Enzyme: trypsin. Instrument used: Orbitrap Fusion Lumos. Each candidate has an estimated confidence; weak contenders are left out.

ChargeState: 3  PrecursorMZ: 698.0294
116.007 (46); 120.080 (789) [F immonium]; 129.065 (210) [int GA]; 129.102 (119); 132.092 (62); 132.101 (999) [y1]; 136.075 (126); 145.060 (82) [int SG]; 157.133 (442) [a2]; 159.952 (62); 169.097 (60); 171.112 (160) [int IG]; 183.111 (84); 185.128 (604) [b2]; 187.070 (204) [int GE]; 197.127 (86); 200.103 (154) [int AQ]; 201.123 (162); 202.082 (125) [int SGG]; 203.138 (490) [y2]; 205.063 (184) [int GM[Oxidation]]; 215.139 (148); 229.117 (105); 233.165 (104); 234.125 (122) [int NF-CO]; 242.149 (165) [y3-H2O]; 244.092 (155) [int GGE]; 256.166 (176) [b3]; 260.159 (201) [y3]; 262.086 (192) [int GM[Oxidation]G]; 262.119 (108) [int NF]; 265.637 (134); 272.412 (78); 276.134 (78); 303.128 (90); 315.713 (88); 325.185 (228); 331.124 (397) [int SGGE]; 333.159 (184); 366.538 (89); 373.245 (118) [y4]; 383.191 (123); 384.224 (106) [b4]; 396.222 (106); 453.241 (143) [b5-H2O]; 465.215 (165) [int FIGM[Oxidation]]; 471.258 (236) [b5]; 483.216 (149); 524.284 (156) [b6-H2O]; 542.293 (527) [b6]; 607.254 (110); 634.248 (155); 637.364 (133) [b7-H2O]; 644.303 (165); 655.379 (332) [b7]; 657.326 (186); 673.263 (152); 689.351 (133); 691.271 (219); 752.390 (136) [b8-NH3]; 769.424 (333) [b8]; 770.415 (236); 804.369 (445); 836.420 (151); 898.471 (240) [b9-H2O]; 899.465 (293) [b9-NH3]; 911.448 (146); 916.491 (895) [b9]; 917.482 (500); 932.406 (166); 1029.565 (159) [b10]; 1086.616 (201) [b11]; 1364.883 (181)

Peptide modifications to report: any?
Yes, this peptide has oxidation on M12.

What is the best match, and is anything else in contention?
1) ALAQSAINFIGM[Oxidation]GVSGGEIGAL: almost certain, 99%

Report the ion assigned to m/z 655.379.
The ion at m/z 655.379 is b7, corresponding to the first 7 residues (ALAQSAI), charge 1+.